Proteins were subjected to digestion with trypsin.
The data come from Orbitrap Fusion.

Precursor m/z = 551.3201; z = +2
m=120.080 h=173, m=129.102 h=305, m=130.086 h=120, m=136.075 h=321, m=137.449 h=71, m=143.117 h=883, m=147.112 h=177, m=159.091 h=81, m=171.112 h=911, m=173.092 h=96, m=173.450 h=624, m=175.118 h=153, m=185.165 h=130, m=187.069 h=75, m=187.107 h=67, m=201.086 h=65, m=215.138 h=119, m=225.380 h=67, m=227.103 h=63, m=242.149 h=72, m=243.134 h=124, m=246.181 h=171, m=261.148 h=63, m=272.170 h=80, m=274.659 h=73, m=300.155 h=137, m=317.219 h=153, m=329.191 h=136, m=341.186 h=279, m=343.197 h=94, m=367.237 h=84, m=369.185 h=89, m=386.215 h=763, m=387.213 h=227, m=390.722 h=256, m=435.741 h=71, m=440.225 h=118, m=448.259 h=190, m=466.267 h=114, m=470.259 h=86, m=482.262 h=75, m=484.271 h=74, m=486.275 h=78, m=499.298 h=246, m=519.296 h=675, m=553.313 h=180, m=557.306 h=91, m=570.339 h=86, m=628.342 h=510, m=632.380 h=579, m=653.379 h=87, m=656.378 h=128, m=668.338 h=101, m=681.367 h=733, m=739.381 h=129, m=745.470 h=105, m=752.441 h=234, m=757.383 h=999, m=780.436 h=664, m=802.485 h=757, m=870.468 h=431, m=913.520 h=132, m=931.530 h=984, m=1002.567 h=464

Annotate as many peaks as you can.
147.112 -> y1 +K | 246.181 -> y2 +V | 317.219 -> y3 +A | 448.259 -> y4 +M | 519.296 -> y5 +A | 632.380 -> y6 +I | 745.470 -> y7 +L | 802.485 -> y8 +G | 931.530 -> y9 +E | 466.267 -> y9^2 | 1002.567 -> y10 +A | 171.112 -> b2 +VA | 300.155 -> b3 +E | 470.259 -> b5 +GL | 129.102 -> y1-H2O | 130.086 -> y1-NH3 | 913.520 -> y9-H2O | 143.117 -> a2 | 173.092 -> internal-AE-CO | 187.069 -> internal-EG | 201.086 -> internal-AE

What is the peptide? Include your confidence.
1. VAEGLIAMAVK (very high)

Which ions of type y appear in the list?
y1, y2, y3, y4, y5, y6, y7, y8, y9 and y10.

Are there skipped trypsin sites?
No site was missed.